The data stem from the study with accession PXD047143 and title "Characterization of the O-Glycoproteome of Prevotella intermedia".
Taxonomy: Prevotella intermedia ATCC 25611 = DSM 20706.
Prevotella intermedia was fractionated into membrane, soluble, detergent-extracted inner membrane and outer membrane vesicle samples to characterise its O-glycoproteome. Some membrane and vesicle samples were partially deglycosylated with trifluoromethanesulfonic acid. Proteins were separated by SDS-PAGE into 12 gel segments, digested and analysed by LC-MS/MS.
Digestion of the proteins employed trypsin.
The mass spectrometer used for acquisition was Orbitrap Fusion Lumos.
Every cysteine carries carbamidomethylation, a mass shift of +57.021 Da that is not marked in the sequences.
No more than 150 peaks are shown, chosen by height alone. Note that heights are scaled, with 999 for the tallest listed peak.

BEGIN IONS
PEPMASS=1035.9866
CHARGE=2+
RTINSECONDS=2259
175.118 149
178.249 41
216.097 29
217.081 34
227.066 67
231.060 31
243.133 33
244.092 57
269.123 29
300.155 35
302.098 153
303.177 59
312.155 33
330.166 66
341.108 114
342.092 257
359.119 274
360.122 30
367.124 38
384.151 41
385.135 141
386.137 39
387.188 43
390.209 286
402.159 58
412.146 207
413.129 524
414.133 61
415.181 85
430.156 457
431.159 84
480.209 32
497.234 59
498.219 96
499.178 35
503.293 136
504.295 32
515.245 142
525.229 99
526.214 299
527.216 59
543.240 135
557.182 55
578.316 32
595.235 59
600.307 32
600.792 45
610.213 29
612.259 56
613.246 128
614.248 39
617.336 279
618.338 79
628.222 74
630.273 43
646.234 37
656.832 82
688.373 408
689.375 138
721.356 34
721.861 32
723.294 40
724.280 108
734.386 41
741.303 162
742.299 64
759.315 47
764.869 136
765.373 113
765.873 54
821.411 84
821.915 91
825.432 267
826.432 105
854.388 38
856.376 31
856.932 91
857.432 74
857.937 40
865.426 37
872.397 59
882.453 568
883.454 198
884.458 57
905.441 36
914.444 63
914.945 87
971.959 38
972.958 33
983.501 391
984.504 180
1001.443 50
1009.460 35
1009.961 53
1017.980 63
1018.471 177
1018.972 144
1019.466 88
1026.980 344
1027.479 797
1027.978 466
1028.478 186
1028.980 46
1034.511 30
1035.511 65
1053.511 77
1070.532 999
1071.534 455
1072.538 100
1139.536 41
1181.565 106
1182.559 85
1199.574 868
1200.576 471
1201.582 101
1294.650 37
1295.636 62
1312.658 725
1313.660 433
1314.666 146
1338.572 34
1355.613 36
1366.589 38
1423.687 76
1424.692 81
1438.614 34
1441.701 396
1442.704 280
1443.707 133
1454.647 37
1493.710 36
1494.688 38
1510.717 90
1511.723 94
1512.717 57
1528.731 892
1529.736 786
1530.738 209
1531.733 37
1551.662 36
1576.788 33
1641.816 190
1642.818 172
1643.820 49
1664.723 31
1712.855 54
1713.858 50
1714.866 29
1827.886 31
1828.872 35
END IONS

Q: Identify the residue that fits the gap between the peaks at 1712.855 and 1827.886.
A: The two peaks differ by 115.031; this matches aspartate (D), residue mass 115.027.

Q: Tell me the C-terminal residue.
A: That is arginine (R).

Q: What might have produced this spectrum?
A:
#1 QDDALSELESTGHANLSQR [99%]

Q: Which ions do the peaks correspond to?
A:
175.118 y(1)
216.097 a(2)
217.081 internal SE
227.066 b(2)-NH3
231.060 internal DD
243.133 internal EL
244.092 b(2)
300.155 internal DAL
302.098 internal DDA
303.177 y(2)
312.155 internal LSE-H2O
330.166 internal LSE
341.108 b(3)-H2O
342.092 b(3)-NH3
359.119 b(3)
360.122 b(3) isotope
387.188 internal DALS
390.209 y(3)
402.159 a(4)
412.146 b(4)-H2O
413.129 b(4)-NH3
414.133 b(4)-NH3 isotope
415.181 internal DDAL
430.156 b(4)
431.159 b(4) isotope
503.293 y(4)
504.295 y(4) isotope
515.245 a(5)
525.229 b(5)-H2O
526.214 b(5)-NH3
527.216 b(5)-NH3 isotope
543.240 b(5)
600.307 y(5)-NH3
612.259 b(6)-H2O
613.246 b(6)-NH3
614.248 b(6)-NH3 isotope
617.336 y(5)
618.338 y(5) isotope
630.273 b(6)
656.832 y(12)++
688.373 y(6)
689.375 y(6) isotope
721.356 y(13)++
721.861 y(13)++ isotope
741.303 b(7)-H2O
759.315 b(7)
764.869 y(14)++
765.373 y(14)++ isotope
765.873 y(14)++ 2nd isotope
821.411 y(15)++
821.915 y(15)++ isotope
825.432 y(7)
826.432 y(7) isotope
854.388 b(8)-H2O
856.932 y(16)++
857.432 y(16)++ isotope
857.937 y(16)++ 2nd isotope
865.426 y(8)-NH3
872.397 b(8)
882.453 y(8)
883.454 y(8) isotope
884.458 y(8) 2nd isotope
905.441 y(17)-H2O++
914.444 y(17)++
914.945 y(17)++ isotope
971.959 y(18)++
983.501 y(9)
984.504 y(9) isotope
1001.443 b(9)
1026.980 prec-H2O++
1027.479 prec-NH3++
1027.978 prec-NH3++ isotope
1028.478 prec-NH3++ 2nd isotope
1028.980 prec-NH3++ 3rd isotope
1053.511 y(10)-NH3
1070.532 y(10)
1071.534 y(10) isotope
1072.538 y(10) 2nd isotope
1181.565 y(11)-H2O
1182.559 y(11)-H2O isotope
1199.574 y(11)
1200.576 y(11) isotope
1201.582 y(11) 2nd isotope
1294.650 y(12)-H2O
1295.636 y(12)-NH3
1312.658 y(12)
1313.660 y(12) isotope
1314.666 y(12) 2nd isotope
1423.687 y(13)-H2O
1424.692 y(13)-H2O isotope
1441.701 y(13)
1442.704 y(13) isotope
1443.707 y(13) 2nd isotope
1454.647 b(14)
1510.717 y(14)-H2O
1511.723 y(14)-H2O isotope
1512.717 y(14)-H2O 2nd isotope
1528.731 y(14)
1529.736 y(14) isotope
1530.738 y(14) 2nd isotope
1531.733 y(14) 3rd isotope
1551.662 b(15)-NH3
1641.816 y(15)
1642.818 y(15) isotope
1643.820 y(15) 2nd isotope
1664.723 b(16)-NH3
1712.855 y(16)
1713.858 y(16) isotope
1714.866 y(16) 2nd isotope
1827.886 y(17)

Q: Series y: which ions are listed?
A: y1, y2, y3, y4, y5, y6, y7, y8, y9, y10, y11, y12, y13, y14, y15, y16, y17 and y18.

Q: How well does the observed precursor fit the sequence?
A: The m/z should be 1035.9880 in theory, so the error is -1.3 ppm.

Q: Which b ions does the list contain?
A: b2, b3, b4, b5, b6, b7, b8, b9 and b14.

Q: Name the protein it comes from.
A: Collagen-binding protein (CTM59_07525, A0A2M8TJ92), residues 419 to 437; the same sequence is also encoded elsewhere (other genes: 11).